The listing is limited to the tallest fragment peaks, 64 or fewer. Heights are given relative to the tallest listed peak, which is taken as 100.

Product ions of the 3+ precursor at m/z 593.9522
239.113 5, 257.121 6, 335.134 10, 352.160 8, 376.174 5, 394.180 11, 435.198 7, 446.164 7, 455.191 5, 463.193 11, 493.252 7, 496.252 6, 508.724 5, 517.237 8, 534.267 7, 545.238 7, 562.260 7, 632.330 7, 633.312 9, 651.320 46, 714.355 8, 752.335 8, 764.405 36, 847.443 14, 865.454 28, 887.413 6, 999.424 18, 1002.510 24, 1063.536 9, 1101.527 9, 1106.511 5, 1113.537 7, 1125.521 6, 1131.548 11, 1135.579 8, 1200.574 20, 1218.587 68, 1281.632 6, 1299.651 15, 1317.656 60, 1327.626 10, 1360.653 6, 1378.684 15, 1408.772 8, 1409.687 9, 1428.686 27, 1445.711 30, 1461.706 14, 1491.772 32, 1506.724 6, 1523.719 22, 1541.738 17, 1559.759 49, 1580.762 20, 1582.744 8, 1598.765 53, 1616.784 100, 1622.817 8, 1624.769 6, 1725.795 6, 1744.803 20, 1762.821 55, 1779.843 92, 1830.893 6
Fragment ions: [(257.121, "y2"), (394.180, "y3"), (493.252, "y4"), (651.320, "y6"), (764.405, "y7"), (865.454, "y8"), (1002.510, "y9"), (1131.548, "y10"), (1218.587, "y11"), (1317.656, "y12"), (1445.711, "y13"), (1559.759, "y14"), (1616.784, "y15"), (335.134, "b3"), (463.193, "b4"), (562.260, "b5"), (508.724, "b9^2+"), (1523.719, "b14"), (1624.769, "b15"), (239.113, "y2-18"), (376.174, "y3-18"), (633.312, "y6-18"), (847.443, "y8-18"), (1113.537, "y10-18"), (1200.574, "y11-18"), (1299.651, "y12-18"), (1428.686, "y13-17"), (714.355, "y13-18^2+"), (1541.738, "y14-18"), (1598.765, "y15-18"), (446.164, "b4-17"), (545.238, "b5-17"), (999.424, "b9-17"), (435.198, "a4"), (534.267, "a5"), (1779.843, "prec"), (455.191, "int SEHT")]
ID: YGNQVSEHTLGTVHTH
Confidence: 0.99
Other possibilities: none
Monoisotopic mass: 1778.8336 Da
Bonds covered: 14 of 15
Protein: Amine oxidase [copper-containing] 3 (AOC3, Q16853)
Residues: 507-522
Species: Homo sapiens
Precursor neutral mass: 1778.835 Da
Cleavage: one end was not made by the enzyme
Order not fixed by the main ion series: G11-T12

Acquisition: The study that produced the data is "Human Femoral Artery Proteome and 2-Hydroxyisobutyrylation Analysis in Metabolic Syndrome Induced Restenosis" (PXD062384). Sample origin: Homo sapiens. Enzyme: trypsin. Instrument used: timsTOF Pro. Charge deconvolution was applied to those fragments whose charge was readable.